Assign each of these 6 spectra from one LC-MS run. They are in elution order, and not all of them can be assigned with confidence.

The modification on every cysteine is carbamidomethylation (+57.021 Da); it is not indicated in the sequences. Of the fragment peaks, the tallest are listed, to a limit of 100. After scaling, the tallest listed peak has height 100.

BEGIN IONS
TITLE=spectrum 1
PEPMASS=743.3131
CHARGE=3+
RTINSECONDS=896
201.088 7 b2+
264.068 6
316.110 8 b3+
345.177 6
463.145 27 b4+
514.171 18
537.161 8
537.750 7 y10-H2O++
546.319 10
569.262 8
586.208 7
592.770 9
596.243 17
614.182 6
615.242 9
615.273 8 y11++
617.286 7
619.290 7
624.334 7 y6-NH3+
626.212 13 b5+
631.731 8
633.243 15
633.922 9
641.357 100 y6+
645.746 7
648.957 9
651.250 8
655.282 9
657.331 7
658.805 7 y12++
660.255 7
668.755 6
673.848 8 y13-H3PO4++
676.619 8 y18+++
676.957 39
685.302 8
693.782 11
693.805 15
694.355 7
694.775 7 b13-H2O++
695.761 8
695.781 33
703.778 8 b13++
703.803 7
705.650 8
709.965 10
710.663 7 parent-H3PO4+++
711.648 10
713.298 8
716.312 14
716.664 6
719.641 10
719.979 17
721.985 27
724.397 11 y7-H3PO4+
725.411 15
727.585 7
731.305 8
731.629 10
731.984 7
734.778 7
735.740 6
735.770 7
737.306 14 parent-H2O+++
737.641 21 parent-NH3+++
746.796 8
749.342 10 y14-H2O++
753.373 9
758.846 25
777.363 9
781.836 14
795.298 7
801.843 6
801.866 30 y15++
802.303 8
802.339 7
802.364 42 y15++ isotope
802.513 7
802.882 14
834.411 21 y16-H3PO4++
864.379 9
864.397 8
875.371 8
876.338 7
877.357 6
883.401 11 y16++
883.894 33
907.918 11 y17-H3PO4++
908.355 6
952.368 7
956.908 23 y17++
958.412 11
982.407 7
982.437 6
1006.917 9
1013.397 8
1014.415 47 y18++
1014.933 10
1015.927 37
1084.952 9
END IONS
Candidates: {"AEDM[+15.9949]YSAQSHQAAT[+79.9663]PPKDGK": "85%", "AEDM[+15.9949]YSAQS[+79.9663]HQAATPPKDGK": "5%"}
Positional isomers that this scan does not fully resolve.
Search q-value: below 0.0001
Residues whose order the peaks leave open: A1-E2, S6-Q8, H10-A13, P15-K20

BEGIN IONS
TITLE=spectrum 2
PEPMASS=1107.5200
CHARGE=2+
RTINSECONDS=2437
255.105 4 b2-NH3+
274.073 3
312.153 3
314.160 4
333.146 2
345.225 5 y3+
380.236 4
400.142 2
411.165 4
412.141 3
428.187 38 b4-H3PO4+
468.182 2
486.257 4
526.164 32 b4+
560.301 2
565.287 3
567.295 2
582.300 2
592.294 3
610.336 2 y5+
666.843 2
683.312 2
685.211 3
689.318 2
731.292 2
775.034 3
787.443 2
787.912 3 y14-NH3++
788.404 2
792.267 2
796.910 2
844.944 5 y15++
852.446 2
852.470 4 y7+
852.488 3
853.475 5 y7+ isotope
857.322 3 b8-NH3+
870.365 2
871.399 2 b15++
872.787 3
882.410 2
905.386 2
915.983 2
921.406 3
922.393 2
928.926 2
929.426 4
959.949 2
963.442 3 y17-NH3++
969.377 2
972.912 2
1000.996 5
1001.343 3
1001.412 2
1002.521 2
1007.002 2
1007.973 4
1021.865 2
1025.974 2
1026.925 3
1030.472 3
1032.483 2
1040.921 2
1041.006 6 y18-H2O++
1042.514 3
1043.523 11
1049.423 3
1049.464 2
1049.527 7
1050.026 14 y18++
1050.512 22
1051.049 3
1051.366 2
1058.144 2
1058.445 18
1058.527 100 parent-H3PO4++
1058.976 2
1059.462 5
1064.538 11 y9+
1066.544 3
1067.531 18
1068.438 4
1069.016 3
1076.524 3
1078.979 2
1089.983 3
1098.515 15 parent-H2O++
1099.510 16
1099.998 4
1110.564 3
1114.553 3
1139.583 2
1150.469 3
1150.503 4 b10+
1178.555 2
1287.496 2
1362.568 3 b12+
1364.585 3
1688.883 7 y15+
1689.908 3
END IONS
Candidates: {"DRSS[+79.9663]PPPGYIPDELHQVAR": "90%"}
Residues whose order the peaks leave open: R2-S4, P5-I10, P11-D12, E13-L14, V17-R19

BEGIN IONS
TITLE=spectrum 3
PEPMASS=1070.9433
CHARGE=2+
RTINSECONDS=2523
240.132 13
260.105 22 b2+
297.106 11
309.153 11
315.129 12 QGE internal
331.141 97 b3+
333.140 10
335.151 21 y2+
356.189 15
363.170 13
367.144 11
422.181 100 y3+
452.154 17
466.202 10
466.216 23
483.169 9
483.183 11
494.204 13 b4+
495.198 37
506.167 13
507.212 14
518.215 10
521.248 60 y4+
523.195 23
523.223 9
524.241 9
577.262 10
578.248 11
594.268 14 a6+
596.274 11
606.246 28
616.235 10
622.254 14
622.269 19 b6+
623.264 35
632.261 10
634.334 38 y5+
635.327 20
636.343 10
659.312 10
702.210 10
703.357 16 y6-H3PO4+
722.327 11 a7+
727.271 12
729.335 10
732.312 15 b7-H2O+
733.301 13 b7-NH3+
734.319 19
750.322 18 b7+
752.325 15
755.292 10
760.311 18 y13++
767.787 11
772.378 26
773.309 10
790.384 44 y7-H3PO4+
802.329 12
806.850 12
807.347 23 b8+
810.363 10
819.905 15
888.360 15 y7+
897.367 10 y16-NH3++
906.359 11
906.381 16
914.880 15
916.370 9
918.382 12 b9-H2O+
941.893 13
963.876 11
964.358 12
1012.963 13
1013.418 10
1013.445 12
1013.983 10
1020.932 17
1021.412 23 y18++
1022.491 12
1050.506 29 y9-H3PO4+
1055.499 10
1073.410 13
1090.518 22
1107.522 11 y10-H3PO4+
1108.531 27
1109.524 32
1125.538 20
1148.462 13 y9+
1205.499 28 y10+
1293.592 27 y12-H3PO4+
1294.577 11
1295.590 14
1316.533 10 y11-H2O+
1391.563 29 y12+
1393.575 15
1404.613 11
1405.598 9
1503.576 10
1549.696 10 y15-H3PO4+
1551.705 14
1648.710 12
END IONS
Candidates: {"VCAYGAQGEGPYSS[+79.9663]LVSCR": "90%", "VCAYGAQGEGPYS[+79.9663]SLVSCR": "5%"}
Positional isomers that this scan does not fully resolve.
Residues whose order the peaks leave open: G5-A6, P11-Y12, S13-S14, C18-R19

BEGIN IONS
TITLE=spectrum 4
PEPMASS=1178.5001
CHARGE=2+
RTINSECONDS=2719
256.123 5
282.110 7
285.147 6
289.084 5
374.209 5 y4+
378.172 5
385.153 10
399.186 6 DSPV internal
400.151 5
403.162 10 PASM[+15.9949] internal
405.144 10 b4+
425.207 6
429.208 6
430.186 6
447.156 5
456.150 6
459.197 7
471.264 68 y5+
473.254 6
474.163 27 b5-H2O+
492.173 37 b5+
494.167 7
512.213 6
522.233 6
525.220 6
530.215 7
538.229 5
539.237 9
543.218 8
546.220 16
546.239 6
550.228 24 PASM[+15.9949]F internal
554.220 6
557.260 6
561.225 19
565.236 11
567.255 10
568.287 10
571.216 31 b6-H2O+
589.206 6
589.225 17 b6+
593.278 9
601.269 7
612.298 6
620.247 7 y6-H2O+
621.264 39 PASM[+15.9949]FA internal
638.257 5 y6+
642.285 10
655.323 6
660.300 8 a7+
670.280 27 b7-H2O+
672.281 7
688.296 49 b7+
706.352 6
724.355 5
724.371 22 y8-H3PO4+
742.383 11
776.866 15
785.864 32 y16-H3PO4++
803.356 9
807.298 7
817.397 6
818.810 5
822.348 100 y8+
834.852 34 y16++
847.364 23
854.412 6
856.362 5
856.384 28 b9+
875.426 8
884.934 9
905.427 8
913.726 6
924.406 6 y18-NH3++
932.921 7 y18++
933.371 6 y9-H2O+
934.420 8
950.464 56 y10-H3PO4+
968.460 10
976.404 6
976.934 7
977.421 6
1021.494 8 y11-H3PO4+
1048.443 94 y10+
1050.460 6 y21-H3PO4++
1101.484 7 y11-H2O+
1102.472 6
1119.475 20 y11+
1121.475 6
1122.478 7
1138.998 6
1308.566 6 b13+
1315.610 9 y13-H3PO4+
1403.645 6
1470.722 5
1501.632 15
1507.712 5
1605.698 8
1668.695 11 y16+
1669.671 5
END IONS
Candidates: {"SAMDSPVPASM[+15.9949]FAPEPSS[+79.9663]PGAAR": "95%"}
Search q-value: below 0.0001
Residues whose order the peaks leave open: S1-D4, P8-A9, S10-F12, P14-E15, P16-S17, G20-R23

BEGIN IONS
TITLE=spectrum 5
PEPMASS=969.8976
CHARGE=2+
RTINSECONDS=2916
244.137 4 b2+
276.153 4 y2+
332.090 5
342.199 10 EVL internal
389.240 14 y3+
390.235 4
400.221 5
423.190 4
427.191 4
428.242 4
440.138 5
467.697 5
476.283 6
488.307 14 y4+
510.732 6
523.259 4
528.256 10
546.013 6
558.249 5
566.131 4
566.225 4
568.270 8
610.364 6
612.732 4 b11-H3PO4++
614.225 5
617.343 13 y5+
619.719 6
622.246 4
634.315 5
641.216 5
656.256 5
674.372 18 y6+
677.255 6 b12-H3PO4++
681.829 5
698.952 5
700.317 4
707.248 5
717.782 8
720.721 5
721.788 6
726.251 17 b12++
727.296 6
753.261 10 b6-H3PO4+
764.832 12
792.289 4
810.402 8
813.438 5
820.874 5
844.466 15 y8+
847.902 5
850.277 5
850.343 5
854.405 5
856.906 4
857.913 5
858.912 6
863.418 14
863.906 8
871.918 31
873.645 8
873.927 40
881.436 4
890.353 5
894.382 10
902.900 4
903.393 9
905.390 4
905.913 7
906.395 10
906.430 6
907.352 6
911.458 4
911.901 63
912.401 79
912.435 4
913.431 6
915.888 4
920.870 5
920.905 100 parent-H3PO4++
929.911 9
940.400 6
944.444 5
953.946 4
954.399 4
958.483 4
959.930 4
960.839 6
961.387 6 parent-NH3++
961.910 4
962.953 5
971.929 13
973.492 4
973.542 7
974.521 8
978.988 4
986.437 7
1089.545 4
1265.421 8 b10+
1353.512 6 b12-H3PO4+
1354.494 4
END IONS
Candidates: {"RSSWS[+79.9663]S[+79.9663]DEGIGEVLEK": "35%", "RSS[+79.9663]WSS[+79.9663]DEGIGEVLEK": "25%", "RSS[+79.9663]WS[+79.9663]SDEGIGEVLEK": "20%", "RS[+79.9663]SWSS[+79.9663]DEGIGEVLEK": "10%"}
Positional isomers that this scan does not fully resolve.

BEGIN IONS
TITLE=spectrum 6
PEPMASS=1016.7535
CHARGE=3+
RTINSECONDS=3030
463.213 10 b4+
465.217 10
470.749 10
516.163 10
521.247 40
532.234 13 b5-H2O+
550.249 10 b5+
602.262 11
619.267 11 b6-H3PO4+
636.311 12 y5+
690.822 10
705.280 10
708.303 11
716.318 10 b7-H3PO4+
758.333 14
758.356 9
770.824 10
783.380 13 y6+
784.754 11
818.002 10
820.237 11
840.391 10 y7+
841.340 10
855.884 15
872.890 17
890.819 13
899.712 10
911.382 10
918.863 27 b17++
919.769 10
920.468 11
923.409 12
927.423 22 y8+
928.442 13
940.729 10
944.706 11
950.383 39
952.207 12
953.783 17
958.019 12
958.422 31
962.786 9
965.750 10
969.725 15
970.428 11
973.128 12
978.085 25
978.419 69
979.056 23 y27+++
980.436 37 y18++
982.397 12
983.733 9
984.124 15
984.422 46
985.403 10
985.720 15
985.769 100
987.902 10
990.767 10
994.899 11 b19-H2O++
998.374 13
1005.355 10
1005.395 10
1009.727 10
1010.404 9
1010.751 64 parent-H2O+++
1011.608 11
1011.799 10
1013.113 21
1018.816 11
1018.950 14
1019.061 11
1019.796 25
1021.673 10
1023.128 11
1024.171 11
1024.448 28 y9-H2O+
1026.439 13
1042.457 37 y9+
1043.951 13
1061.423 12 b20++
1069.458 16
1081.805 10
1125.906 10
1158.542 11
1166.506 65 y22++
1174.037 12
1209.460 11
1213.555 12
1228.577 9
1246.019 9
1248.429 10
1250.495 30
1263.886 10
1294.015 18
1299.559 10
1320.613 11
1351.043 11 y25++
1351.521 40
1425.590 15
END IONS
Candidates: {"LSFDSS[+79.9663]PTSSTDGHSSYGLDSGFCTISR": "70%", "LSFDSSPTSSTDGHSS[+79.9663]YGLDSGFCTISR": "5%"}
Positional isomers that this scan does not fully resolve.

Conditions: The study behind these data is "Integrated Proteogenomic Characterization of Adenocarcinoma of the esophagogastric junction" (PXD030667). The analysed material came from Homo sapiens. The peptides result from digestion with trypsin. The measurements were made on autoflex.